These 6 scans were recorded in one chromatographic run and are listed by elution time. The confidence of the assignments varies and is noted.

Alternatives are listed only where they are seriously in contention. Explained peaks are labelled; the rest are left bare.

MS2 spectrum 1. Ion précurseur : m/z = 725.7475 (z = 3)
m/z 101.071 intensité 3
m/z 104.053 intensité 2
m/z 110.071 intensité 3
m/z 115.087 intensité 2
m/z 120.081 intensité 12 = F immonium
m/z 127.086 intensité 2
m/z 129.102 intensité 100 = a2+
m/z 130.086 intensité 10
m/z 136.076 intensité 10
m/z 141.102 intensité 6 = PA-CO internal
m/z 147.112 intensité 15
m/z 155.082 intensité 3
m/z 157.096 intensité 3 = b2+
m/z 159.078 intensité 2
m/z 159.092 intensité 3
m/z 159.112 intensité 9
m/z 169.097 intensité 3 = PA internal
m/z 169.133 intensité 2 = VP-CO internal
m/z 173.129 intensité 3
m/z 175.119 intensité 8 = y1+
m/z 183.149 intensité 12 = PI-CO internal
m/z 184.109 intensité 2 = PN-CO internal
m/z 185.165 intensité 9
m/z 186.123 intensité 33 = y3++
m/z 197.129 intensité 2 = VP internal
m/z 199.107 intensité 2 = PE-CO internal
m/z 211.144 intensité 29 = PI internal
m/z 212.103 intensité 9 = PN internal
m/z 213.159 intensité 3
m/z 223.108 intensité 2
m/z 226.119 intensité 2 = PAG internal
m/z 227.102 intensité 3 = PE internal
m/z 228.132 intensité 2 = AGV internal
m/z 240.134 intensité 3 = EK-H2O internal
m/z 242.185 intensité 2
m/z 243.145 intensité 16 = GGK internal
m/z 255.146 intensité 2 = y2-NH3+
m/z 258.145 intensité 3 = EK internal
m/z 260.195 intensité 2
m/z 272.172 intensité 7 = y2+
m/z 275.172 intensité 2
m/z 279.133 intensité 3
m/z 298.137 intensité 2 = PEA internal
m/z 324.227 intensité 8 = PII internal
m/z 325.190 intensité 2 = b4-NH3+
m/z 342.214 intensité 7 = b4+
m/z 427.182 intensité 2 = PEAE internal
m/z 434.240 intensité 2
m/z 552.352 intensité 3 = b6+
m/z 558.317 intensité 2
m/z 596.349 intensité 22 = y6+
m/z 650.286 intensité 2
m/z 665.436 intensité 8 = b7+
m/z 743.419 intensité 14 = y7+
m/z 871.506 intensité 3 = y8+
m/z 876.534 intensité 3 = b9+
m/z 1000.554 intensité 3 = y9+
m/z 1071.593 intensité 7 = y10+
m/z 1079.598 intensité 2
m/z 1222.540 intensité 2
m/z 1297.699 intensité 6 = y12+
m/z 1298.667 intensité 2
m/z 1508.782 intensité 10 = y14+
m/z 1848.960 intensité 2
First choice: VGGKPIIPNPEAEKFPAGVPR at M+2 0.99
Calculated mass: 2172.2055 Da | Backbone bonds with an ion: 13 of 20

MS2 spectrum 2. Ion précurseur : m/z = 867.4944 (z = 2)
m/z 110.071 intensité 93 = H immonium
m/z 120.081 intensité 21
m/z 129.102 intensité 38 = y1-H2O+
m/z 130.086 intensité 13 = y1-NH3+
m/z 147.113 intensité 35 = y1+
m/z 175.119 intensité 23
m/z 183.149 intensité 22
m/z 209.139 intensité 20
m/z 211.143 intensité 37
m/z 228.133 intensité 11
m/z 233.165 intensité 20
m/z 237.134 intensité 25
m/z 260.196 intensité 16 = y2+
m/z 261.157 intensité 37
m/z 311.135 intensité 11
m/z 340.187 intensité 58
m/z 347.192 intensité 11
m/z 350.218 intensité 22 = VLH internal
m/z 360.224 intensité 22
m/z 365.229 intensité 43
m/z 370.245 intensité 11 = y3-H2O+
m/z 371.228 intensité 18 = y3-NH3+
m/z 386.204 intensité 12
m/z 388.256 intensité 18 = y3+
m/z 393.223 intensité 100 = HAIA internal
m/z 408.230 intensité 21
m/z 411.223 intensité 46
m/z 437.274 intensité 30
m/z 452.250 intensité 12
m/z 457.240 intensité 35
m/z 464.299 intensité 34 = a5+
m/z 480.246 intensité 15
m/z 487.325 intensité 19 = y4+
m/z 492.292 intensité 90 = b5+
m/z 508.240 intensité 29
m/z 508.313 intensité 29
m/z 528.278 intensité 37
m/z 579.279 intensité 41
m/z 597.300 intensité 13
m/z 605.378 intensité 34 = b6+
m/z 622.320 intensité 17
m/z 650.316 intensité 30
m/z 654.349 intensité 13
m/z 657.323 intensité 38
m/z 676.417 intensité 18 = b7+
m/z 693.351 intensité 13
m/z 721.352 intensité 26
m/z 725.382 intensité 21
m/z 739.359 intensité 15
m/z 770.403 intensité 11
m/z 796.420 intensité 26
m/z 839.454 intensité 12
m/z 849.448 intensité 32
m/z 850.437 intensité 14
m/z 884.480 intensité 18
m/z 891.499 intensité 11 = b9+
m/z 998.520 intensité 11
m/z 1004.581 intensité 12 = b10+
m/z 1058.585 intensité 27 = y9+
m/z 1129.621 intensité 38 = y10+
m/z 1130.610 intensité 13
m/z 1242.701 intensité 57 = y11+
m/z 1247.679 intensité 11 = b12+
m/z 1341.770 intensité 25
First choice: AVLHAIASQLNEVQIK 0.75; something else 0.25

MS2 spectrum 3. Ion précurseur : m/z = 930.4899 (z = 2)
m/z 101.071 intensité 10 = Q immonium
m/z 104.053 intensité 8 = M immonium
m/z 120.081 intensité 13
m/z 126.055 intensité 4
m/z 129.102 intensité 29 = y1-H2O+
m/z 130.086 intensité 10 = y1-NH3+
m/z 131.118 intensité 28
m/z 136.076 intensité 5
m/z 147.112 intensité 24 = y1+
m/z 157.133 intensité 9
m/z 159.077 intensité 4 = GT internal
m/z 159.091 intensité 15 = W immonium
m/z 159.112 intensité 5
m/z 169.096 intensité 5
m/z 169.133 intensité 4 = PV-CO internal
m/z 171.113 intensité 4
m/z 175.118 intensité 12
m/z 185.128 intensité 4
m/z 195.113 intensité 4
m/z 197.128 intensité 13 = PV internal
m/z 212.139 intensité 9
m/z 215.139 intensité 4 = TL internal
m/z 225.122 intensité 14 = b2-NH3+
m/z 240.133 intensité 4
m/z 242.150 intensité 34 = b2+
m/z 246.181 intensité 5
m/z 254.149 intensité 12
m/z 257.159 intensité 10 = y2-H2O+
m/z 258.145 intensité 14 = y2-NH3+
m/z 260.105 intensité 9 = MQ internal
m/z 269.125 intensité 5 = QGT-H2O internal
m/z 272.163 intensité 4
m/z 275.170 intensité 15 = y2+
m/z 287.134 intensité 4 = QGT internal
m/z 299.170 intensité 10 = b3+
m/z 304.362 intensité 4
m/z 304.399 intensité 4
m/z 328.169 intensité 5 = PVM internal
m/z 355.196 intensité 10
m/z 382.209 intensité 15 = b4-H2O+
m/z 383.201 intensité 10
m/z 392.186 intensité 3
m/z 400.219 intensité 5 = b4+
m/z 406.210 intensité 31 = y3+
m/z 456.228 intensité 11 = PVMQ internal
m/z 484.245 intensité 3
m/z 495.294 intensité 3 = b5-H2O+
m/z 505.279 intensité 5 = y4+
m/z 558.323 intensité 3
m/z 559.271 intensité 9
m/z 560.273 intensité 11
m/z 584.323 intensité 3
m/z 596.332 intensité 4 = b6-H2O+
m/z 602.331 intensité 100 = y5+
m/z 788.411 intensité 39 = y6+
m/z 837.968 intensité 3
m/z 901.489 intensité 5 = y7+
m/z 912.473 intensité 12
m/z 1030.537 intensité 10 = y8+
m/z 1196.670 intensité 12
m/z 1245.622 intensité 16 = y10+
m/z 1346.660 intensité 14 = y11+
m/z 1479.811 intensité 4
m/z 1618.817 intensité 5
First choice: LQGTLTSQEIWPVMQK at M+1 0.99
Calculated mass: 1857.9659 Da | Backbone bonds with an ion: 13 of 15

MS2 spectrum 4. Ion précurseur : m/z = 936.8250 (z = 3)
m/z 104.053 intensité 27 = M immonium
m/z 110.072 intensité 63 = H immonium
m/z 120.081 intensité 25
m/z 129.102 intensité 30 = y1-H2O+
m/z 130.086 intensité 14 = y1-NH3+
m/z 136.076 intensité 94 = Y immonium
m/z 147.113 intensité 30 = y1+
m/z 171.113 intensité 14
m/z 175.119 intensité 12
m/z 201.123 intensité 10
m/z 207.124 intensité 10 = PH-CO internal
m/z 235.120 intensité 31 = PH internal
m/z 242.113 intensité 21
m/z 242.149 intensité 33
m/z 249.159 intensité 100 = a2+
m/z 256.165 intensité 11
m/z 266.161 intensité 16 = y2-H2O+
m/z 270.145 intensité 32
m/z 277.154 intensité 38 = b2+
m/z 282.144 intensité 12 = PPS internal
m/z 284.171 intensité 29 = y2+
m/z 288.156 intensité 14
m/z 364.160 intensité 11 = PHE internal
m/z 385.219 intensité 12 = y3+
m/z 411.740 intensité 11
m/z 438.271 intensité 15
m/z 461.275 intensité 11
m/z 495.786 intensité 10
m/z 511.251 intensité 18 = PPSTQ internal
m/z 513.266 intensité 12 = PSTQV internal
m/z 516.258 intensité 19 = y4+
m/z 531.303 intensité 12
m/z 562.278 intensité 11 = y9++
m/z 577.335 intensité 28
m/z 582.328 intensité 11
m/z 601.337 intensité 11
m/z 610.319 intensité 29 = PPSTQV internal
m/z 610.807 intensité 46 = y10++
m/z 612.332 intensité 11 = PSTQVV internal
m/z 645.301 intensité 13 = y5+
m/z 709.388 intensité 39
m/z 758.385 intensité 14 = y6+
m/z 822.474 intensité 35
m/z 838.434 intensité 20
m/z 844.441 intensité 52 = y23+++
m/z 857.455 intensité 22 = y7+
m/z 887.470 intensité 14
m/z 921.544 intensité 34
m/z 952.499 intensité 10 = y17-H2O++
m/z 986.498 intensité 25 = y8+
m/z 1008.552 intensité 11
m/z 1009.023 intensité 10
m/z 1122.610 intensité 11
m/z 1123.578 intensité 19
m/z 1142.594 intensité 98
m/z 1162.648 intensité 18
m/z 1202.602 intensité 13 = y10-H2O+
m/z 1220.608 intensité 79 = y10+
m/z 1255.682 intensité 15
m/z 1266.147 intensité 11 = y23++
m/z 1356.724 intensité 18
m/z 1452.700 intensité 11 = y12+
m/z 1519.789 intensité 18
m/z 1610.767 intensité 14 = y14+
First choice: YLPPSTQVVLVSATMPHEVLEMTHK at M+1 0.99
Calculated mass: 2806.4398 Da | Backbone bonds with an ion: 13 of 24

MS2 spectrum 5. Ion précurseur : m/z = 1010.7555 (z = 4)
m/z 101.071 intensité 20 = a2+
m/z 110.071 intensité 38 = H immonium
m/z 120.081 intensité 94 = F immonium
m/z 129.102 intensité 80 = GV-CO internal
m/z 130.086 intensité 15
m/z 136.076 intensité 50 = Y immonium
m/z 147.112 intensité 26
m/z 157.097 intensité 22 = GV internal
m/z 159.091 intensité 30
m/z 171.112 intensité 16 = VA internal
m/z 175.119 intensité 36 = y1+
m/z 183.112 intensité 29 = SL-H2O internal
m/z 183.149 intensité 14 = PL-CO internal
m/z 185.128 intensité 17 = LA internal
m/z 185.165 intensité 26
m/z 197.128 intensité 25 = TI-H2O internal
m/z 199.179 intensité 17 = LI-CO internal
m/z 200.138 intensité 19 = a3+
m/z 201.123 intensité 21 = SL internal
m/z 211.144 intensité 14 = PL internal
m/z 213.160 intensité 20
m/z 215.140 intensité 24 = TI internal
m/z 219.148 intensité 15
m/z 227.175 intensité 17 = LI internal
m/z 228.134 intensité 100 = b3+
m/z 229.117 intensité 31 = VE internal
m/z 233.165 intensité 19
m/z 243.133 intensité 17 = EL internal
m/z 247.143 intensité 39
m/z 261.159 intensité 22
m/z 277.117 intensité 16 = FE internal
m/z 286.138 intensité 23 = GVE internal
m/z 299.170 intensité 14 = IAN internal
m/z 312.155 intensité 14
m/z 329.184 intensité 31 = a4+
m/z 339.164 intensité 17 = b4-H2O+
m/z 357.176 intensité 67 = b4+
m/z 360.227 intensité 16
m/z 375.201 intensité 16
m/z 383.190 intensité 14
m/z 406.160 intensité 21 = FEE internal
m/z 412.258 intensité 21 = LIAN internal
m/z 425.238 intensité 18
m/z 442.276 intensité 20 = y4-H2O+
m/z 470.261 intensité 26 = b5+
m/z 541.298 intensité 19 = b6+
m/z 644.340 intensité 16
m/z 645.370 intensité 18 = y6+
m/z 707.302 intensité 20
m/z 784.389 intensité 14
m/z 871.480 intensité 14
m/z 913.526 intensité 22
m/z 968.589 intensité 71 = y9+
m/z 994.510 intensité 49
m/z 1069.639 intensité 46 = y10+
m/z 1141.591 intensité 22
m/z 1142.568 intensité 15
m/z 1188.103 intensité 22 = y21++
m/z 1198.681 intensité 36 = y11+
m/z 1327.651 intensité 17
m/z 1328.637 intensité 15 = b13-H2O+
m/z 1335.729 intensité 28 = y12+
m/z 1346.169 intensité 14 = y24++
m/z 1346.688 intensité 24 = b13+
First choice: AGVELAFEEMVAVGMKPESAYYESLHETPLIANTIAR at M+3 0.90
Calculated mass: 4035.9962 Da | Backbone bonds with an ion: 12 of 36

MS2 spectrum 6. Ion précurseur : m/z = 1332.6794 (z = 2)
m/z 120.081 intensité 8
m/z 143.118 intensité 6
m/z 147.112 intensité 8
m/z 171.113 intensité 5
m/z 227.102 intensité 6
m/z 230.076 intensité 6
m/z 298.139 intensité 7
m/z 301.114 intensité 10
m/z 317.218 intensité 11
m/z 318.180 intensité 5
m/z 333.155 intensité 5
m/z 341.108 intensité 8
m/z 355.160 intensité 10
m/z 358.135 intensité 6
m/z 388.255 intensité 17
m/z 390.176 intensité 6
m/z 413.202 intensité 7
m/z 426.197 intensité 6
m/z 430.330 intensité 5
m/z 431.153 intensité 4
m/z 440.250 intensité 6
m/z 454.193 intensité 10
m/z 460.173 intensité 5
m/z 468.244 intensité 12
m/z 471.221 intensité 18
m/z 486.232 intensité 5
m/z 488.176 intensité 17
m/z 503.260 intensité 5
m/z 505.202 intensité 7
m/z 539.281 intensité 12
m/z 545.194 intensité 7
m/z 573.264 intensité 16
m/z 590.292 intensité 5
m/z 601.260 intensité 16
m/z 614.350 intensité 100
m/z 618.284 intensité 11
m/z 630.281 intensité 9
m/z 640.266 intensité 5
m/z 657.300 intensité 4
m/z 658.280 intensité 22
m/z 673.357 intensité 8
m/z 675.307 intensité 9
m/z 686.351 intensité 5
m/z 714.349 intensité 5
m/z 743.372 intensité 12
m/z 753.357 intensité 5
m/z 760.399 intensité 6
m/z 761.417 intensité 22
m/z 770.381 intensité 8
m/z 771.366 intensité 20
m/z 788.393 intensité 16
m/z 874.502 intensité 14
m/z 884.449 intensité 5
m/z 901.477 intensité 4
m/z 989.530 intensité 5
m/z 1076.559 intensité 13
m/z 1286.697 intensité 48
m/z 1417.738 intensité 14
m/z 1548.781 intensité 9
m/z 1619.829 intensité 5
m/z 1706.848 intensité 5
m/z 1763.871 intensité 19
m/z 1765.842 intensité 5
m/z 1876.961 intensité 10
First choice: unassigned

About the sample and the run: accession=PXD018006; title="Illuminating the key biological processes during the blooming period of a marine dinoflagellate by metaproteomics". In terms of species, the sample is from Prorocentrum donghaiense. Conditions of this sample: material: cells (field phytoplankton); setting: coastal sea, dinoflagellate bloom area; extract: tryptic peptides, high-pH reversed-phase fraction. The protease here was trypsin. Recorded with HCD fragmentation (instrument: Q Exactive HF).